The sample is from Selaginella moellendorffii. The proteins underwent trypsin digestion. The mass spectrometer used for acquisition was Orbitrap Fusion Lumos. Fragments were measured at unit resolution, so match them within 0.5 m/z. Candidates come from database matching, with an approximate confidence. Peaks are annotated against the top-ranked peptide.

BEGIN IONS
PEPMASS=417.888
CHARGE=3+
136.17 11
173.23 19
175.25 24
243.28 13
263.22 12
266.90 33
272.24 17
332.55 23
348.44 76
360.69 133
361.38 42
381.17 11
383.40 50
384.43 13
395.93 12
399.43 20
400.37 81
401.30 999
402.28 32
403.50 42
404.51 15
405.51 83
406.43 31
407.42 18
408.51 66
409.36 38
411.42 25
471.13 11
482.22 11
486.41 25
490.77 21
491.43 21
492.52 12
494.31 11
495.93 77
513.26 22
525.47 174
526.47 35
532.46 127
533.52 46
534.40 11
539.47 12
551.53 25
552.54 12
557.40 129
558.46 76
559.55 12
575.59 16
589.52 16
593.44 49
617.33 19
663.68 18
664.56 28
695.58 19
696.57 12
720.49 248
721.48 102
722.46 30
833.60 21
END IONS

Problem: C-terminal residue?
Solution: Arginine, written R.

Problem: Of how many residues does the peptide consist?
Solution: Number of residues: 10.

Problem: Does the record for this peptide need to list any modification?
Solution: No modification to report.

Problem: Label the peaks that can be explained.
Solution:
175.25,y1
532.46,y4
266.90,y4^2+
348.44,y5^2+
486.41,b4
557.40,b5
720.49,b6
360.69,b6^2+
833.60,b7
490.77,b8^2+
401.30,y3-H2O
533.52,y4 isotope
721.48,b6 isotope

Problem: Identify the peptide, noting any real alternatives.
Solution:
1) RAEEAYIFPR (prob. 99%)